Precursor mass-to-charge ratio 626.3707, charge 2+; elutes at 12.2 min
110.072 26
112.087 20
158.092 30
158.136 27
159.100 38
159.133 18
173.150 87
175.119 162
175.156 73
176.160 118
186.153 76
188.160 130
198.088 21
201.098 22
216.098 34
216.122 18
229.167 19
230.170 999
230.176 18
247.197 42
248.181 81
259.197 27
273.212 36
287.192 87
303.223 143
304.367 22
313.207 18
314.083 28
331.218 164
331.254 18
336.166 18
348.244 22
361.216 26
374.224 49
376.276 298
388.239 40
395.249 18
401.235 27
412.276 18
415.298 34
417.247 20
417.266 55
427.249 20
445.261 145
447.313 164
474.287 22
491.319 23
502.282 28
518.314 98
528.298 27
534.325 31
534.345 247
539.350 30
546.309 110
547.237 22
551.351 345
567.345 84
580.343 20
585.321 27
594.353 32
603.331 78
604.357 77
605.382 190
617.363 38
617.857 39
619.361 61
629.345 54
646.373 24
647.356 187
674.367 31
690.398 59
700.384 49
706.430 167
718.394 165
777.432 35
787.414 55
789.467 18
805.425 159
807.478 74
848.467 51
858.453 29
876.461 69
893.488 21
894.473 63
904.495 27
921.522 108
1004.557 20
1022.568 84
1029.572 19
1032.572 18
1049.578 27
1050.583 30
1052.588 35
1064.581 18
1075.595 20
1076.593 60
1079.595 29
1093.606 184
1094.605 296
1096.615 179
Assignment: [TMT6plex]-TNTTASAK[TMT6plex] - 99%
Modified residues: a TMT 6/10/11-plex tag on the N-terminus and a TMT 6/10/11-plex tag on K8; Molecular formula: C47[13C]8H96N12[15N]2O18; Precursor mass error: +2.6 ppm; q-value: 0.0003; Source protein: Treacle protein (TCOF1, Q13428); Residues the ladder does not order: none
Fragment matches: 230.170 -> tag ion, 303.223 -> a1, 331.218 -> b1, 376.276 -> y1, 417.266 -> a2, 427.249 -> b2-18, 445.261 -> b2, 447.313 -> y2, 518.314 -> a3, 528.298 -> b3-18, 534.345 -> y3, 546.309 -> b3, 605.382 -> y4, 617.363 -> precursor-18(2+), 617.857 -> precursor-17(2+), 619.361 -> a4, 629.345 -> b4-18, 647.356 -> b4, 690.398 -> a5, 700.384 -> b5-18, 706.430 -> y5, 718.394 -> b5, 777.432 -> a6, 787.414 -> b6-18, 789.467 -> y6-18, 805.425 -> b6, 807.478 -> y6, 848.467 -> a7, 858.453 -> b7-18, 876.461 -> b7, 904.495 -> y7-17, 921.522 -> y7

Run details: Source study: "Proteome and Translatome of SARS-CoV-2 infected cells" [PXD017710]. Organism(s): Homo sapiens. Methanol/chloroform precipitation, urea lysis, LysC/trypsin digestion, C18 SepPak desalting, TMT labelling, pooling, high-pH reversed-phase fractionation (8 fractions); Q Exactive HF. Sample conditions: run type: fraction series; material: cells; fraction: 5. The sample was digested using trypsin. Fragmentation was carried out by HCD, with Q Exactive HF as the instrument.